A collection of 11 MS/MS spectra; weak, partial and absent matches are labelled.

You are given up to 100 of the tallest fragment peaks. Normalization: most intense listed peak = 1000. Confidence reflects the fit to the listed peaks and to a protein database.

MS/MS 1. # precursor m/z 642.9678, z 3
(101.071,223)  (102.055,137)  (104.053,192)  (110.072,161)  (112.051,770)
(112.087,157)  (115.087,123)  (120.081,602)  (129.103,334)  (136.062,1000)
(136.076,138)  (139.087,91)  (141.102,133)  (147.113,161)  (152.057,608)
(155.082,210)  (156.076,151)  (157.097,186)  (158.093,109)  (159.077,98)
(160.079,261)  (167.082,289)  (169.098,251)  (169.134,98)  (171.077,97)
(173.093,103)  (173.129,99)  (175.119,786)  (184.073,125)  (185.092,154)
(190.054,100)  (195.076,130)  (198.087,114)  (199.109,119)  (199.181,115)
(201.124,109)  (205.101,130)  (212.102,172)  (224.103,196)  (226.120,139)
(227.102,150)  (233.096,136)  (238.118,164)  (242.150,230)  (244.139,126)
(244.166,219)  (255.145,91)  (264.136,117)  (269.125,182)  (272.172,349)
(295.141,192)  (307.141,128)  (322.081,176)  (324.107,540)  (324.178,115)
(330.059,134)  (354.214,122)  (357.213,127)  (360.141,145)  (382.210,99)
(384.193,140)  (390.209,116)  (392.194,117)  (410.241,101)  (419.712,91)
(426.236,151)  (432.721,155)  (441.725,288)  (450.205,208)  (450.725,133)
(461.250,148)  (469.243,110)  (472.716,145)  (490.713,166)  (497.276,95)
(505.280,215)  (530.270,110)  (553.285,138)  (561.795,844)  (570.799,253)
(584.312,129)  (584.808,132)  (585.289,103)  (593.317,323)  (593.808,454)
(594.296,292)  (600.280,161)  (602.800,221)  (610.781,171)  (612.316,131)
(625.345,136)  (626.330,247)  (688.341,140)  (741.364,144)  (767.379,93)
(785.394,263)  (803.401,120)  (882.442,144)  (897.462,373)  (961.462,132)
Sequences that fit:
1. MTAGTGVLQSPPGTS[Phospho]AGASR picked at isotope +1: 0.65
Marked peaks: y1 (175.119) | y4 (390.209) | y5 (461.250) | y10(2+) (490.713) | b2 (233.096) | y1-NH3 (158.093) | y2-H2O (244.139) | y6-H3PO4 (530.270) | y8-H3PO4 (688.341) | y9-H3PO4 (785.394) | y10-H3PO4 (882.442) | y10-H3PO4(2+) (441.725) | b7-H2O (600.280) | a2 (205.101) | imm. Q (101.071) | imm. M (104.053) | imm. R-NH3 (112.087)

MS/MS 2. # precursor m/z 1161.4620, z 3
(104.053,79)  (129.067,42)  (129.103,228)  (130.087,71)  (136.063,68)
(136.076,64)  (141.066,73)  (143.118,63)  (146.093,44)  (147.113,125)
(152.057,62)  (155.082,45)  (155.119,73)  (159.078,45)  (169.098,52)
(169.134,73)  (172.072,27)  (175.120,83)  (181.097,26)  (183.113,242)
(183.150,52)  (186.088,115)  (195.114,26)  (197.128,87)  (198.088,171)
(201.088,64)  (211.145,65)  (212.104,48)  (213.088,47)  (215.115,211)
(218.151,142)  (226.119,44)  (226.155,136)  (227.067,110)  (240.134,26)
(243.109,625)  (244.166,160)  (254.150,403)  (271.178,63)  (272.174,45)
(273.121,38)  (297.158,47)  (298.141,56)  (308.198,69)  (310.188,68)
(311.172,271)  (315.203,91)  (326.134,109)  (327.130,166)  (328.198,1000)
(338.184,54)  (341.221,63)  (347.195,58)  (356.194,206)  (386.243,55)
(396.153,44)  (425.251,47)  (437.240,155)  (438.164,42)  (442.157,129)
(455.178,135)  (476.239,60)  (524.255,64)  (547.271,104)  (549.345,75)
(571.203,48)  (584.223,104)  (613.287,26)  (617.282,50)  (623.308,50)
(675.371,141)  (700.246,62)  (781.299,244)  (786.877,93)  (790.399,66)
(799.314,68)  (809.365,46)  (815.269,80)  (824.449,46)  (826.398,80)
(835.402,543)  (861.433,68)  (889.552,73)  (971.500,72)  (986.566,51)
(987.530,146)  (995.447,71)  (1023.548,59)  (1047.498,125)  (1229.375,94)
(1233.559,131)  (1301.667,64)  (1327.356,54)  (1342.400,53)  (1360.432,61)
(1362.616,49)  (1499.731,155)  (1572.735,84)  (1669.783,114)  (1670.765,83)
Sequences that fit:
1. GGAGLPGGDDEEDS[Phospho]DDDMPPLEGEGEADKAEEAK: 0.90
PTMs: phosphorylation on S14 | Chemical formula: C136H209N36O67PS | Mass error: +3.7 ppm
Marked peaks: y1 (147.113) | y2 (218.151) | y3 (347.195) | y4 (476.239) | y5 (547.271) | y6 (675.371) | y6(2+) (338.184) | y7 (790.399) | y8 (861.433) | y10 (1047.498) | y10(2+) (524.255) | y12 (1233.559) | y12(2+) (617.282) | y13 (1362.616) | y15 (1572.735) | y15(2+) (786.877) | y16 (1669.783) | y16(2+) (835.402) | b3 (186.088) | b4 (243.109) | b5 (356.194) | y1-H2O (129.103) | y1-NH3 (130.087) | y16-H2O(2+) (826.398) | a4 (215.115) | a5 (328.198) | int(PGG) (212.104) | int(PPL) (308.198) | int(PGGD) (327.130) | int(PPLE) (437.240) | int(PGGDD) (442.157) | int(PGGDDE) (571.203) | int(PPLEGE) (623.308) | imm. M (104.053)

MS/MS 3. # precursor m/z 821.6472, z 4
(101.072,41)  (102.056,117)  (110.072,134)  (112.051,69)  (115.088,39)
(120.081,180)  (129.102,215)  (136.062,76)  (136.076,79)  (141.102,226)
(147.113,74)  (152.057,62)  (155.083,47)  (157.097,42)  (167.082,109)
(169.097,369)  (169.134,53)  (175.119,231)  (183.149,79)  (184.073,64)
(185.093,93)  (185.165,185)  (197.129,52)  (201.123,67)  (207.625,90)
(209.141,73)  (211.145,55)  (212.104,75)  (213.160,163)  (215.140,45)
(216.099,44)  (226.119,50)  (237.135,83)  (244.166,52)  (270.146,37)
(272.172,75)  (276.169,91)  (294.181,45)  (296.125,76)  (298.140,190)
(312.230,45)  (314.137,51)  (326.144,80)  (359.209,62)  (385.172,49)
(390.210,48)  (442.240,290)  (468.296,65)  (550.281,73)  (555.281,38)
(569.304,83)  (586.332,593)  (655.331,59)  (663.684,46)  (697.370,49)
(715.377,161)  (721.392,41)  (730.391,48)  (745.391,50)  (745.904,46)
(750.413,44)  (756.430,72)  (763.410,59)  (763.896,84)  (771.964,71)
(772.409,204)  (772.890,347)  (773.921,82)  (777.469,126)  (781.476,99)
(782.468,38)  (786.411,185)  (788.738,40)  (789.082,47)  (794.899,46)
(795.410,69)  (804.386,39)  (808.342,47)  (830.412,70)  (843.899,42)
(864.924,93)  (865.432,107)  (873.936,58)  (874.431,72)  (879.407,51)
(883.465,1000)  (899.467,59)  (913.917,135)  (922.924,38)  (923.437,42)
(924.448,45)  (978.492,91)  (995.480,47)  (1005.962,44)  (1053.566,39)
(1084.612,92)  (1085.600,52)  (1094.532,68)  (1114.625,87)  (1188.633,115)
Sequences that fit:
1. VIVANQRPS[Phospho]HPDYEASPSEAGLPAEPVNTR picked at isotope +2: 0.99
PTMs: phosphorylation on S9 | Chemical formula: C138H218N41O50P
Marked peaks: y1 (175.119) | y2 (276.169) | y3 (390.210) | y5 (586.332) | y6 (715.377) | y7 (786.411) | y8 (883.465) | y8(2+) (442.240) | y10 (1053.566) | b2 (213.160) | b3 (312.230) | b7 (781.476) | b14(2+) (843.899) | b15(2+) (879.407) | b16(2+) (922.924) | y5-NH3 (569.304) | y6-H2O (697.370) | b10-H3PO4 (1084.612) | b14-H3PO4(2+) (794.899) | b15-H3PO4(2+) (830.412) | b16-H3PO4(2+) (873.936) | b16-H2O(2+) (913.917) | b18-H2O(2+) (1005.962) | b21-H3PO4(2+) (1094.532) | a2 (185.165) | int(PA-CO) (141.102) | int(SP-CO) (157.097) | int(SP-H2O) (167.082) | int(PA) (169.097) | int(PV-CO) (169.134) | int(LP-CO) (183.149) | int(SP) (185.093) | int(PV) (197.129) | int(LP) (211.145) | int(NT) (216.099) | int(PSE-H2O) (296.125) | int(PAE) (298.140) | int(PSE) (314.137) | int(EASP) (385.172) | int(PSEAGL) (555.281) | imm. Q (101.072) | imm. E (102.056) | imm. H (110.072) | imm. Y (136.076) | b16-H3PO4(2+) M+1 (874.431)

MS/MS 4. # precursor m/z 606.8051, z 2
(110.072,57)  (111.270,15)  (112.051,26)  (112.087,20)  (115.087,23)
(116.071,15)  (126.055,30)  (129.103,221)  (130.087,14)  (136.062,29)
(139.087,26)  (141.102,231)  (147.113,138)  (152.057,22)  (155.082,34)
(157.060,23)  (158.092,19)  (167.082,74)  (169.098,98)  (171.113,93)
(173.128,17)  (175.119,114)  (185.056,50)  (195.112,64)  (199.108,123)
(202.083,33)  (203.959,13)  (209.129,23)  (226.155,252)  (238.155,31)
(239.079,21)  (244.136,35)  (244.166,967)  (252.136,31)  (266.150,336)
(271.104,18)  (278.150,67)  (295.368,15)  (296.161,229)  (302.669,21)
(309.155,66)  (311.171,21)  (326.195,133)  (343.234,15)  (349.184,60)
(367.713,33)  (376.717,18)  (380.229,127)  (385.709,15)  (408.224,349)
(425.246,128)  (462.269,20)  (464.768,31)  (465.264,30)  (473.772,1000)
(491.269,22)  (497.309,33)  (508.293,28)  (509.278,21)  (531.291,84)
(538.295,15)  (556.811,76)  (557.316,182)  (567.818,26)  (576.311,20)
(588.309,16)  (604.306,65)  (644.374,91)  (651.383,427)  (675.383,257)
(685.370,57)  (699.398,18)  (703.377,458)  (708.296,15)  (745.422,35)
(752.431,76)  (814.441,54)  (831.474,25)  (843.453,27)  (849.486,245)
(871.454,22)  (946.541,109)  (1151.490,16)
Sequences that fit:
1. S[Phospho]VPPTPGPGVPK: 0.99
PTMs: phosphorylation on S1 | Chemical formula: C52H86N13O18P | Mass error: +0.4 ppm
Marked peaks: y1 (147.113) | y2 (244.166) | y3 (343.234) | y5 (497.309) | y7 (651.383) | y7(2+) (326.195) | y8 (752.431) | y8(2+) (376.717) | y9 (849.486) | y9(2+) (425.246) | y10 (946.541) | y10(2+) (473.772) | y1-H2O (129.103) | y1-NH3 (130.087) | y2-H2O (226.155) | y8-H2O(2+) (367.713) | y9-H2O (831.474) | y10-H2O(2+) (464.768) | y10-NH3(2+) (465.264) | b2-H3PO4 (169.098) | b3-H3PO4 (266.150) | a2 (239.079) | int(PG) (155.082) | int(PT-CO) (171.113) | int(PP) (195.112) | int(PT) (199.108) | int(PGP) (252.136) | int(PPT-H2O) (278.150) | int(PPT) (296.161) | int(PGPG) (309.155) | int(GPGV) (311.171) | int(PGPGV) (408.224)

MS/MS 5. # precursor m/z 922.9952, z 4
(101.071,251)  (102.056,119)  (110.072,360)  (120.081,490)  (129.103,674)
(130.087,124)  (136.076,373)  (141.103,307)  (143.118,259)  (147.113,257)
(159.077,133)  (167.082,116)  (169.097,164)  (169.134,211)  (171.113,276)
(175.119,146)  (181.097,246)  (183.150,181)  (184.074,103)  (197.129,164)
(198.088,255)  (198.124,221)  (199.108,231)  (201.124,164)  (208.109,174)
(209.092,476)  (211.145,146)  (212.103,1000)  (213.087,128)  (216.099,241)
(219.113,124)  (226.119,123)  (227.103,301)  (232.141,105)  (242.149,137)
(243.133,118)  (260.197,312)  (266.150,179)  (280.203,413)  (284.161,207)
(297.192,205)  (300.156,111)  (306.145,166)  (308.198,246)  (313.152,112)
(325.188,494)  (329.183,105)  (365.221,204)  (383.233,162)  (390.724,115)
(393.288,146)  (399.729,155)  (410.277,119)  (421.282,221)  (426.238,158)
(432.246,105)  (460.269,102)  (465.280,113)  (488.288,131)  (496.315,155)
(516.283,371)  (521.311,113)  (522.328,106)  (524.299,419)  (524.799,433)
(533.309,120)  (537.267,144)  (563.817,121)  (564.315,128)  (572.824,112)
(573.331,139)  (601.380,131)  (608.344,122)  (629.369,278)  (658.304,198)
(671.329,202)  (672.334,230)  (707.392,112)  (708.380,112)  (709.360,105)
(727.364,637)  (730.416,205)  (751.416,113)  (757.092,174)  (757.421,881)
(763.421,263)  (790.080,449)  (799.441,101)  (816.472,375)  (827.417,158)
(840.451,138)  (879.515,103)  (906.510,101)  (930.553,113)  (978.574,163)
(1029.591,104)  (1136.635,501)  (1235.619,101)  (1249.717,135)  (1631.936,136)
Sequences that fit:
1. QPPPLITSLQSAGLETPNLPVSVLPAKLPS[Phospho]EGDLK picked at isotope +2: 0.55
2. QPPPLITSLQSAGLETPN[Deamidated]LPVSVLPAKLPS[Phospho]EGDLK picked at isotope +1: 0.20
3. QPPPLITSLQ[Deamidated]SAGLETPNLPVSVLPAKLPS[Phospho]EGDLK picked at isotope +1: 0.10
Marked peaks, assuming the first: y1 (147.113) | y2 (260.197) | y4 (432.246) | b2 (226.119) | b5 (533.309) | y1-H2O (129.103) | y1-NH3 (130.087) | y7-H3PO4 (727.364) | y8-H3PO4 (840.451) | y11-H3PO4 (1136.635) | y12-H3PO4 (1249.717) | y16-H3PO4 (1631.936) | b2-H2O (208.109) | b2-NH3 (209.092) | b3-NH3 (306.145) | b5-NH3 (516.283) | b6-NH3 (629.369) | b7-NH3 (730.416) | a1 (101.071) | a2 (198.124) | int(SAG-H2O) (198.088) | int(SAG) (216.099) | int(AGL) (242.149) | int(PVS-H2O) (266.150) | int(PVS) (284.161) | int(PAK) (297.192) | int(GLE) (300.156) | int(PPL) (308.198) | int(TPN) (313.152) | int(PNL) (325.188) | int(SLQ) (329.183) | int(LPAK) (410.277) | int(PPLI) (421.282) | int(TPNL) (426.238) | int(PVSVL) (496.315) | int(PNLPV) (521.311) | int(PPLIT) (522.328) | int(PNLPVS) (608.344) | imm. E (102.056)

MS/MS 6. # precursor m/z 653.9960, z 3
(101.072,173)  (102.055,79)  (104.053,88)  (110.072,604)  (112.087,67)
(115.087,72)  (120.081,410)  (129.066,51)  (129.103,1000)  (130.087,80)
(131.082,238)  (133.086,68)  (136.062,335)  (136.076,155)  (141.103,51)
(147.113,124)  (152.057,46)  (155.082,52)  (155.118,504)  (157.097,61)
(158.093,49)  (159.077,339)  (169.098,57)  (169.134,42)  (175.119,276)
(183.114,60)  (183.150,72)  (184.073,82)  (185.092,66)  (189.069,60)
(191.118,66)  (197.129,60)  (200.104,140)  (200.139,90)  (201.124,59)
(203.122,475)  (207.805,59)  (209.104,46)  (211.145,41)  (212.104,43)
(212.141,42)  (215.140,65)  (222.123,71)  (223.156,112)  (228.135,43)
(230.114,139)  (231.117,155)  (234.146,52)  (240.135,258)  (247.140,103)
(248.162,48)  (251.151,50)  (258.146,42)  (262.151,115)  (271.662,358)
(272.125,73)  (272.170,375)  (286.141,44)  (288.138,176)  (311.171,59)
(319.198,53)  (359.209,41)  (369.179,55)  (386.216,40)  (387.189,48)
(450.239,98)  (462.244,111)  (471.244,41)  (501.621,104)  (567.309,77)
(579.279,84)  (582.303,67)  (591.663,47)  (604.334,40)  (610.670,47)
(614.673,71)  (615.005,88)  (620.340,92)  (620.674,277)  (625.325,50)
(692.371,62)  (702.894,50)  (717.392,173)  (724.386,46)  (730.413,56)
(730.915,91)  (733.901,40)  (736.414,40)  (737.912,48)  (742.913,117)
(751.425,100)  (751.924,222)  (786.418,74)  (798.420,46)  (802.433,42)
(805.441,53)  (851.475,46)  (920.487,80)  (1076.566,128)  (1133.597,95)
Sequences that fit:
1. EKEAAAKPLHS[Phospho]PSLSASR picked at isotope +1: 0.99
PTMs: phosphorylation on S11 | Chemical formula: C80H136N25O30P
Marked peaks: y1 (175.119) | y2 (262.151) | y6 (620.340) | y7 (717.392) | b2 (258.146) | b3 (387.189) | y1-NH3 (158.093) | y8-H3PO4 (786.418) | y9-H3PO4(2+) (462.244) | y11-H3PO4(2+) (567.309) | y15-H3PO4(2+) (737.912) | y16-H3PO4(2+) (802.433) | b2-H2O (240.135) | b3-H2O (369.179) | b3-H2O(2+) (185.092) | a1 (102.055) | imm. H (110.072) | imm. R-NH3 (112.087)

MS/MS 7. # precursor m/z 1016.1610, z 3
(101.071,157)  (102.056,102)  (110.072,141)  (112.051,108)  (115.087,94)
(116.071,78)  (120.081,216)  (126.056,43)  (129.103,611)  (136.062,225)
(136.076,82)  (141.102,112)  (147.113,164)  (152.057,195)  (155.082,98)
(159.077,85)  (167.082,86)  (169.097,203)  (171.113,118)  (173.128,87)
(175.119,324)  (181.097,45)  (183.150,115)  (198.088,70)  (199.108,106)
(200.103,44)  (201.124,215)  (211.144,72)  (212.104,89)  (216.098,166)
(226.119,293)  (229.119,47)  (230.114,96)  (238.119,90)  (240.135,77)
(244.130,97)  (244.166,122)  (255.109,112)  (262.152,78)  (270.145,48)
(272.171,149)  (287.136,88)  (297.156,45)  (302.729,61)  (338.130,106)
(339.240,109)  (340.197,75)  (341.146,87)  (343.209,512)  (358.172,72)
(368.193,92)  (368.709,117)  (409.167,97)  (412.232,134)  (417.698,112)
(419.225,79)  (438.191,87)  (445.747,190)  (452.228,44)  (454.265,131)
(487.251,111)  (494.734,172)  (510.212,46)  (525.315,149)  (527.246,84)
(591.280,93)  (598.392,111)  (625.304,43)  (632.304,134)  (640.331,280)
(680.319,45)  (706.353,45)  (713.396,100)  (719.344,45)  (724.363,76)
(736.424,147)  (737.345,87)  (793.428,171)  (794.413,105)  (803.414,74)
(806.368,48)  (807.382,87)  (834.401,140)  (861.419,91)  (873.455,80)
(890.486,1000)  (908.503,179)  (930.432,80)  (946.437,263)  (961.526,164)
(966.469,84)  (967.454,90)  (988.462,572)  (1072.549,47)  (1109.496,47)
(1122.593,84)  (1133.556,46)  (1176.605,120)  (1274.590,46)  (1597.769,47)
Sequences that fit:
1. DADKPLPPPPQDSAASLASQAPGPGGIS[Phospho]PAR picked at isotope +1: 0.90
PTMs: phosphorylation on S28 | Chemical formula: C128H206N37O47P
Marked peaks: y1 (175.119) | y3 (343.209) | y4 (510.212) | y6 (680.319) | y8(2+) (417.698) | y10 (988.462) | y10(2+) (494.734) | y13 (1274.590) | b5 (527.246) | b6 (640.331) | y4-H3PO4 (412.232) | y5-H3PO4 (525.315) | y8-H3PO4(2+) (368.709) | y9-H3PO4 (793.428) | y10-H3PO4 (890.486) | y10-H3PO4(2+) (445.747) | y11-H3PO4 (961.526) | y13-H3PO4 (1176.605) | b14-H2O(2+) (706.353) | a2 (159.077) | int(GPG) (212.104) | int(APG) (226.119) | int(SAA) (230.114) | int(ASQ) (287.136) | int(QAP) (297.156) | int(KPL) (339.240) | int(PQD) (341.146) | int(ASQA) (358.172) | int(DKPL) (454.265) | int(PPPPQD) (632.304) | imm. Q (101.071)

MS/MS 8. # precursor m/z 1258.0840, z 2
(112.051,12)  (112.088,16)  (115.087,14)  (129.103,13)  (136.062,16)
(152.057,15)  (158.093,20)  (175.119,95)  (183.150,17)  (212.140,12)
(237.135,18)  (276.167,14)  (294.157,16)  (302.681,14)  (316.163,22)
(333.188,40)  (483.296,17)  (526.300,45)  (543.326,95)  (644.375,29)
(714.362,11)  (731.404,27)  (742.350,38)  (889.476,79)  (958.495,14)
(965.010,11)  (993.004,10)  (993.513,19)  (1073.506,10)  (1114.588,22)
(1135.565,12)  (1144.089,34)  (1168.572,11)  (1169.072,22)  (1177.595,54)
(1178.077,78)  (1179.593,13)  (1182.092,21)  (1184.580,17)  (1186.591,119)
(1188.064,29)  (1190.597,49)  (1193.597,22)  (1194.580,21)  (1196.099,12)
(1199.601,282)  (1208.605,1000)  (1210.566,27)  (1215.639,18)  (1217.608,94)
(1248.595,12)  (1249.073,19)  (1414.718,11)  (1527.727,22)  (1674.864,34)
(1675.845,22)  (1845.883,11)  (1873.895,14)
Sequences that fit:
1. ENTSGPRPYAQTGVS[Phospho]GTSTPIGTR picked at isotope +1: 0.95
PTMs: phosphorylation on S15 | Chemical formula: C101H165N32O41P
Marked peaks: y1 (175.119) | y2 (276.167) | y3 (333.188) | y5 (543.326) | y6 (644.375) | y7 (731.404) | y9 (889.476) | b7 (742.350) | b10 (1073.506) | y1-NH3 (158.093) | y3-NH3 (316.163) | y5-NH3 (526.300) | y10-H3PO4 (958.495) | y12-H3PO4 (1114.588) | y13-H3PO4 (1215.639) | y15-H3PO4 (1414.718) | y17-H3PO4 (1674.864) | y23-H3PO4(2+) (1144.089) | b15-H3PO4 (1527.727) | precursor-H3PO4(2+) (1208.605) | precursor-H2O(2+) (1248.595) | precursor-NH3(2+) (1249.073) | imm. R-NH3 (112.088)

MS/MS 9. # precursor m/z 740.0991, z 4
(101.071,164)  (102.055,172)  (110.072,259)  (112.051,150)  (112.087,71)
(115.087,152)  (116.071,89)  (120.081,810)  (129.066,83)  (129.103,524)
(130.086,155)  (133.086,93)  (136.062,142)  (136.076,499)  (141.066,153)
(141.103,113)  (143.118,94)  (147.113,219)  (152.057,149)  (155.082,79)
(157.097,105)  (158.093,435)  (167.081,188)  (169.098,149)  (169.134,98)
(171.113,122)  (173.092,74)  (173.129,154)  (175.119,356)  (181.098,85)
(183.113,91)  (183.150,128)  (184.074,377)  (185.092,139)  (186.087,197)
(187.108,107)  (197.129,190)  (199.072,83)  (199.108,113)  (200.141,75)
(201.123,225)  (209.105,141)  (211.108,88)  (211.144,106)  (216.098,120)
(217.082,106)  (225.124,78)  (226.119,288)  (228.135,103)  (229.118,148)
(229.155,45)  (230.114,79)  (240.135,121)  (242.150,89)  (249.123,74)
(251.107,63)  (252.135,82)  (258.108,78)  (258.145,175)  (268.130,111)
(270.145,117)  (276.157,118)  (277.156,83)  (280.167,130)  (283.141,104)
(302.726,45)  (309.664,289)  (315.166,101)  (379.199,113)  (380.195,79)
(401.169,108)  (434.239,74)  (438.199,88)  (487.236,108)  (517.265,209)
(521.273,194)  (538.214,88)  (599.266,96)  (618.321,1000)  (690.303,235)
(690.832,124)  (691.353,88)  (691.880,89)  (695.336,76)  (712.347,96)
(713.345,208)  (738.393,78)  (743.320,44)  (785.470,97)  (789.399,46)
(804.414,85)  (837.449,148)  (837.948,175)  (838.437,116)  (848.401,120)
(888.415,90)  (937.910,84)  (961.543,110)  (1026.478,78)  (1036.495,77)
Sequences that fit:
1. NAPARTSHS[Phospho]S[Phospho]IPTAVIRPPEPPQDEK picked at isotope +2: 0.25
2. NAPARTS[Phospho]HSS[Phospho]IPTAVIRPPEPPQDEK picked at isotope +2: 0.20
3. NAPARTS[Phospho]HS[Phospho]SIPTAVIRPPEPPQDEK picked at isotope +2: 0.20
4. NAPART[Phospho]SHSS[Phospho]IPTAVIRPPEPPQDEK picked at isotope +2: 0.10
Marked peaks, assuming the first: y1 (147.113) | y2 (276.157) | y6 (713.345) | y9 (1036.495) | y13(2+) (738.393) | y15(2+) (837.449) | b2 (186.087) | b3 (283.141) | y1-H2O (129.103) | y1-NH3 (130.086) | y2-H2O (258.145) | y5-NH3 (599.266) | y6-H2O (695.336) | a2 (158.093) | imm. Q (101.071) | imm. E (102.055) | imm. H (110.072) | imm. R-NH3 (112.087) | y15(2+) M+1 (837.948)

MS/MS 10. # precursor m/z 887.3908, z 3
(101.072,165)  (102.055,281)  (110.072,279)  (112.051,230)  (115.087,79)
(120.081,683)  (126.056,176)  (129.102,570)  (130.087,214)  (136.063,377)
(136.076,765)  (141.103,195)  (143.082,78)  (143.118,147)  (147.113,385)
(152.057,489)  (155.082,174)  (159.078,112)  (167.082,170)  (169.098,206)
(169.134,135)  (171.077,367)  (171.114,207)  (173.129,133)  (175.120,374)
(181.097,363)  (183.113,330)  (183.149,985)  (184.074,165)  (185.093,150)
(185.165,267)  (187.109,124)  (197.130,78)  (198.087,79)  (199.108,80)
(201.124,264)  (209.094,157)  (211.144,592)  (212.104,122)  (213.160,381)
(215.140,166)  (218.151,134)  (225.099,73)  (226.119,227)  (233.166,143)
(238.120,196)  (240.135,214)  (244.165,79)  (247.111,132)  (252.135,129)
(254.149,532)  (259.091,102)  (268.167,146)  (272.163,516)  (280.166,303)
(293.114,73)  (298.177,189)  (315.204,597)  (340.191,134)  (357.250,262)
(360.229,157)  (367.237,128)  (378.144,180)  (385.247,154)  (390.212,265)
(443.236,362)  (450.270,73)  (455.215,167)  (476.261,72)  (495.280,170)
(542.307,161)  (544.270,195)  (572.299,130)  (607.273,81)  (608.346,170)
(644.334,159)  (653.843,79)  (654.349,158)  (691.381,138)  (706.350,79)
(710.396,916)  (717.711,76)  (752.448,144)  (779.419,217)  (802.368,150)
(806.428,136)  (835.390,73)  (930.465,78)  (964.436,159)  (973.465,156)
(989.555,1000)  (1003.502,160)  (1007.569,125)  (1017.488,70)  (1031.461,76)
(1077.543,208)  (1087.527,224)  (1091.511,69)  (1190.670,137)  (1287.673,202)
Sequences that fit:
1. ST[Phospho]PLEDVEEYEPLFKDDEQPAK picked at isotope +1: 0.60
2. S[Phospho]TPLEDVEEYEPLFKDDEQPAK picked at isotope +1: 0.25
3. STPLEDVEEY[Phospho]EPLFKDDEQPAK picked at isotope +1: 0.05
Marked peaks, assuming the first: y1 (147.113) | y2 (218.151) | y3 (315.204) | y5 (572.299) | y7 (802.368) | y8 (930.465) | y11 (1287.673) | y11(2+) (644.334) | y1-H2O (129.102) | y1-NH3 (130.087) | y2-NH3 (201.124) | y3-NH3 (298.177) | y17-H2O(2+) (1017.488) | b2-H3PO4 (171.077) | imm. Q (101.072) | imm. E (102.055) | imm. F (120.081) | imm. Y (136.076)

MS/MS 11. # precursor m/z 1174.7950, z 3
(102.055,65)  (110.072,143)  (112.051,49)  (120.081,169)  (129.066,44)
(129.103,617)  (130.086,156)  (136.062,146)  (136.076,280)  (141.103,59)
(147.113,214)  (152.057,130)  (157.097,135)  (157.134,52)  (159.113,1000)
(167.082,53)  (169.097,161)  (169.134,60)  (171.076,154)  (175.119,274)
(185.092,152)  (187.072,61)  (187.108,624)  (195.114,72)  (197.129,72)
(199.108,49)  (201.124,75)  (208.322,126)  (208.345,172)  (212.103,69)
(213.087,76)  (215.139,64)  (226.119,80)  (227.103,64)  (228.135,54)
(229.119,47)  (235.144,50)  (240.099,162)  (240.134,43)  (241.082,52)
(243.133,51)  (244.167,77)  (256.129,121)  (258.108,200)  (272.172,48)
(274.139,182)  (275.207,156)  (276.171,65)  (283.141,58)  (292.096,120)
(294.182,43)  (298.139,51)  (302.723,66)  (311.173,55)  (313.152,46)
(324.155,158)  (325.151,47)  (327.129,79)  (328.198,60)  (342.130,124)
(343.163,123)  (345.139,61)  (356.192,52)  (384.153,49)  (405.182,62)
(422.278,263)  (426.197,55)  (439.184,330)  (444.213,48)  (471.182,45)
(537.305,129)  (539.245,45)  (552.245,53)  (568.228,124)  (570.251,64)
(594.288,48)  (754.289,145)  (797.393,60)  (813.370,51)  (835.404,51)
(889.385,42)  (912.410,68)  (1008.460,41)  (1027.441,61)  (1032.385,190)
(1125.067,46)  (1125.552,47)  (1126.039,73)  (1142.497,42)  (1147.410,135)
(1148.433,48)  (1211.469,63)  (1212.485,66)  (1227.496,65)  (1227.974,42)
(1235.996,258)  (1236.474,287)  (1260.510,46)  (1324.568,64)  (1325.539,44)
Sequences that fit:
1. SVSSTSGM[Oxidation]LSPPEDEGEYDDLS[Phospho]DDDMEDFKK picked at isotope +1: 0.85
PTMs: oxidation on M8 and phosphorylation on S22 | Chemical formula: C141H214N33O66PS2
Marked peaks: y1 (147.113) | y2 (275.207) | y3 (422.278) | y4 (537.305) | y6 (797.393) | y7 (912.410) | y8 (1027.441) | y20(2+) (1236.474) | b2 (187.108) | b3 (274.139) | y1-H2O (129.103) | y1-NH3 (130.086) | y10-H3PO4 (1211.469) | y11-H3PO4 (1324.568) | y21-H3PO4(2+) (1235.996) | b2-H2O (169.097) | b3-H2O (256.129) | b4-H2O (343.163) | b5-H2O (444.213) | a2 (159.113) | int(SGM[Oxidation]) (292.096) | int(PPE) (324.155) | int(PED) (342.130) | int(SGM[Oxidation]L) (405.182) | int(PPED) (439.184) | int(PPEDE) (568.228) | imm. E (102.055) | imm. F (120.081) | imm. Y (136.076)

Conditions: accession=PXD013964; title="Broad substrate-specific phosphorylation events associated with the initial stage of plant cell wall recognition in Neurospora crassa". Sample species: Neurospora crassa. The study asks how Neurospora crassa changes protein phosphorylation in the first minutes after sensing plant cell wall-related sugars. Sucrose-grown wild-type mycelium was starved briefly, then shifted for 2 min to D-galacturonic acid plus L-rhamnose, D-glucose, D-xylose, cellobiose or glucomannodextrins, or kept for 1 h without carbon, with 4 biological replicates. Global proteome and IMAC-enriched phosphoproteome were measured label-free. Proteolysis was carried out with trypsin. Instrument used: Q Exactive.